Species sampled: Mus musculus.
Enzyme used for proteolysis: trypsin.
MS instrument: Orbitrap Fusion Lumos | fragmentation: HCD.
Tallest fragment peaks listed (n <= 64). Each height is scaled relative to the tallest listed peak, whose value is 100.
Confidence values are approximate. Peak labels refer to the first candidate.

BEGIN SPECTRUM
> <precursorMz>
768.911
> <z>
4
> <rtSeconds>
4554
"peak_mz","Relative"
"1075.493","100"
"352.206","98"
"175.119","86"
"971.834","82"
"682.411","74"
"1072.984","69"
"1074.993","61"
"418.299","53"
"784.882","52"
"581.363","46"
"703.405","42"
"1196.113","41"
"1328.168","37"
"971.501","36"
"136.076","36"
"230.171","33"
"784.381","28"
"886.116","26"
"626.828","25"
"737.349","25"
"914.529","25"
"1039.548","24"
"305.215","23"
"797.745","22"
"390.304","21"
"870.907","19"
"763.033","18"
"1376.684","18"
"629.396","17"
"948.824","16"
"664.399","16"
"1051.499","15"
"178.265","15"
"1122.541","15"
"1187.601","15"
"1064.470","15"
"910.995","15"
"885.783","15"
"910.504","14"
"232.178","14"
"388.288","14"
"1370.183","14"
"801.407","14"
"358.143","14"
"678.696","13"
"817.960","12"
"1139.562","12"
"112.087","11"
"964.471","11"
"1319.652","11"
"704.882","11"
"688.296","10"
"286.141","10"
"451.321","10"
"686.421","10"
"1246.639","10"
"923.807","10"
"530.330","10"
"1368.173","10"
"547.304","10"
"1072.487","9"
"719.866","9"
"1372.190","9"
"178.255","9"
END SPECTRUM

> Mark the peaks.
immonium R-NH3 (112.087), immonium Y (136.076), y(1) (175.119), cleaved tag (305.215), y(5)++ (352.206), PME internal (358.143), a(1) (390.304), b(1) (418.299), b(2) (581.363), y(10)++ (626.828), b(3)-H2O (664.399), y(14)+++ (678.696), b(3) (682.411), y(5) (703.405), y(12)++ (719.866), y(17)+++ (797.745), y(6)-NH3 (801.407), b(8)++ (817.960), y(19)+++ (885.783), y(19)+++ 13C (886.116), b(5) (910.504), b(10)++ (910.995), y(7)-NH3 (964.471), b(6) (1039.548), y(8)-NH3 (1051.499), y(9)-NH3 (1122.541), y(9) (1139.562), y(17)-NH3++ (1187.601), y(17)++ (1196.113), y(18)++ (1246.639), y(19)-NH3++ (1319.652), y(19)++ (1328.168)

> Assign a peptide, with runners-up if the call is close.
[TMTpro]-IYTPMEYK[TMTpro]GELASYDMQLRR
Reliability: high

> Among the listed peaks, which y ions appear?
y1, y5, y9, y10, y12, y14, y17, y18 and y19.

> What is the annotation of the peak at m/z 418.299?
Peak m/z 418.299 -> b(1): the first residue (I), charge 1+.

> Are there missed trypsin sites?
It contains 2, located after K8 and R19.

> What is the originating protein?
Isocitrate dehydrogenase [NAD] subunit, mitochondrial (Idh3b, Q91VA7), residues 114 to 133.